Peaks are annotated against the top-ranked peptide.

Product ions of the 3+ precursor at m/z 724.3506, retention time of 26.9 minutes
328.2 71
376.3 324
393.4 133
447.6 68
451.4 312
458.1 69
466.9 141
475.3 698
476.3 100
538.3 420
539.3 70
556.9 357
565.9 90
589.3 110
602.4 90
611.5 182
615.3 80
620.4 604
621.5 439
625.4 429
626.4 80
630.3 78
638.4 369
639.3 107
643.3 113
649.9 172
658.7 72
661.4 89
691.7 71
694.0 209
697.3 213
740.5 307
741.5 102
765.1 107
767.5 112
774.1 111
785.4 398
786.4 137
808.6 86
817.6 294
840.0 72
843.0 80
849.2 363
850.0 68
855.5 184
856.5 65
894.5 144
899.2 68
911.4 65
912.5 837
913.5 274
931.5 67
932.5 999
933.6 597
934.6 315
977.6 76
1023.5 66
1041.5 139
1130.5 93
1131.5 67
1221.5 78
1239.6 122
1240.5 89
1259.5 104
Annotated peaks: {"b1": 376.3, "b4²⁺": 393.4, "y1": 451.4, "b5²⁺": 466.9, "b2": 475.3, "b2 isotope": 476.3, "y2": 538.3, "y2 isotope": 539.3, "b7-H2O²⁺": 556.9, "b7²⁺": 565.9, "y9-H2O²⁺": 611.5, "y9²⁺ or b3-H2O": 620.4, "y3": 625.4, "y3 isotope": 626.4, "b8²⁺": 630.3, "b3": 638.4, "b3 isotope": 639.3, "b9-H2O²⁺": 649.9, "y10²⁺": 694.0, "y4": 740.5, "y4 isotope": 741.5, "b11-H2O²⁺": 765.1, "y11²⁺ or b4-H2O": 767.5, "b11²⁺": 774.1, "b4": 785.4, "b4 isotope": 786.4, "b12-H2O²⁺": 808.6, "b12²⁺": 817.6, "y12-H2O²⁺": 840.0, "y12²⁺": 849.2, "y5": 855.5, "y5 isotope": 856.5, "y6-H2O": 894.5, "y6": 912.5, "y6 isotope": 913.5, "b5": 932.5, "b5 isotope": 933.6, "y7-H2O": 1023.5, "y7": 1041.5, "b7": 1130.5, "b7 isotope": 1131.5, "y9-H2O": 1221.5, "y9": 1239.6, "y9 isotope": 1240.5, "b8": 1259.5}
Top candidate: [iTRAQ8plex]-AVYM[Oxidation]M[Oxidation]PTEGDDSSK[iTRAQ8plex]
Estimated confidence: 99%
Chemical formula: C77[13C]14H147N21[15N]2O33S2; Calculated mass: 2170.0383 Da; Protein: Ubiquitin carboxyl-terminal hydrolase 7 (Usp7, Q4VSI4); Position in protein: 242-255; Observed mass: 2170.030 Da; Residues whose order the peaks leave open: P6-T7

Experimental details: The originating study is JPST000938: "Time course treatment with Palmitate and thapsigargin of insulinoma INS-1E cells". The biological source of the sample is Rattus rattus. Experimental condition: material: INS-1E insulinoma cells; strain: INS-1E. Enzyme: trypsin. Instrument: LTQ Orbitrap Velos; fragmentation: CID. Low-resolution MS/MS; allow 0.5 m/z on fragment masses.